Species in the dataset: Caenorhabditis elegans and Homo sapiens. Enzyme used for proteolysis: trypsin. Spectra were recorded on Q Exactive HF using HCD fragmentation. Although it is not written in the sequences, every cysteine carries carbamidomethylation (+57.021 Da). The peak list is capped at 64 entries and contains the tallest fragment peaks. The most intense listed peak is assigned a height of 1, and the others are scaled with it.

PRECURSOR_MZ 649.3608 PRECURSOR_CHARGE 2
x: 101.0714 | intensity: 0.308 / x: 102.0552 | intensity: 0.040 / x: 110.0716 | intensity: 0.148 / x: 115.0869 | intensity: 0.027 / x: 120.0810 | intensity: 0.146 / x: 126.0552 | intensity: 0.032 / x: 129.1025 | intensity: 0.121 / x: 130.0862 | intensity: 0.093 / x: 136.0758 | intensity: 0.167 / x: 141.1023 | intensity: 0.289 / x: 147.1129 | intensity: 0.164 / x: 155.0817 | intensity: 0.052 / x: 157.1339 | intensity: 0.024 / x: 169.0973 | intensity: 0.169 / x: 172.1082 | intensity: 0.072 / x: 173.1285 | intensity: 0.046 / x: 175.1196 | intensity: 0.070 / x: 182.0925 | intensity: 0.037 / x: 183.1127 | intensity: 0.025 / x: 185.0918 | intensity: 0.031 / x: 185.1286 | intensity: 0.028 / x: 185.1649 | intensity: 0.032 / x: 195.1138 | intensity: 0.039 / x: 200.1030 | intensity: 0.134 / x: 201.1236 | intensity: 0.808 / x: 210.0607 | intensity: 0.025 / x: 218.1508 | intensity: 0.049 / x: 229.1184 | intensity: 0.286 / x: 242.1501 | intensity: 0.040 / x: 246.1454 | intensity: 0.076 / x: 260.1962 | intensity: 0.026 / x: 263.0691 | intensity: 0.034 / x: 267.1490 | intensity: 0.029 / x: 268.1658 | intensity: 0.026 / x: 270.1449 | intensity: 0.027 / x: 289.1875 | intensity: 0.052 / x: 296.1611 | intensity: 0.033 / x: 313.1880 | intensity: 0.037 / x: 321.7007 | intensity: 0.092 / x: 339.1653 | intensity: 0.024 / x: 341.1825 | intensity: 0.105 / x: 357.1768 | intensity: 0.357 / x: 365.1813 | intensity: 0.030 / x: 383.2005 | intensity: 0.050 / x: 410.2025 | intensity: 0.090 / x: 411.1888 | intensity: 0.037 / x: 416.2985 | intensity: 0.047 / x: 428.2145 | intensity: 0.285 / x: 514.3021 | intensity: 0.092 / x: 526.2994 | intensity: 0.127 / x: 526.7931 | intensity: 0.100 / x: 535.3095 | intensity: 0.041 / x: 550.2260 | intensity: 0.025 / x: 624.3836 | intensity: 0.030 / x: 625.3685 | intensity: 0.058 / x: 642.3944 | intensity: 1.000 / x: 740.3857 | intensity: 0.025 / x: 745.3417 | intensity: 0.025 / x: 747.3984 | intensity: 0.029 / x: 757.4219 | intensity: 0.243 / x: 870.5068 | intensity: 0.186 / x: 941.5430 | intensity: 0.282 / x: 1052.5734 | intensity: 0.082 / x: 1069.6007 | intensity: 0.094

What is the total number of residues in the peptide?
It has 11 residues.

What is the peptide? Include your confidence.
DIQAIDPERLK [very high, 99%]

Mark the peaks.
imm Q	101.0714
imm E	102.0552
y1-H2O+	129.1025
y1-NH3+	130.0862
y1+	147.1129
int AI-CO	157.1339
int QA-CO	172.1082
int AI	185.1286
int QA	200.1030
a2+	201.1236
b2+	229.1184
int IQ	242.1501
y2+	260.1962
y5-NH3++	313.1880
y5++	321.7007
b3-H2O+	339.1653
b3+	357.1768
b4-H2O+	410.2025
b4-NH3+	411.1888
y3+	416.2985
b4+	428.2145
y9-H2O++	526.2994
y9-NH3++	526.7931
y9++	535.3095
y5-H2O+	624.3836
y5-NH3+	625.3685
y5+	642.3944
y6+	757.4219
y7+	870.5068
y8+	941.5430
y9-NH3+	1052.5734
y9+	1069.6007

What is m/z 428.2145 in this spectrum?
Peak m/z 428.2145 -> b4+: the first 4 residues (DIQA), charge 1+.

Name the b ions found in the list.
b2, b3 and b4.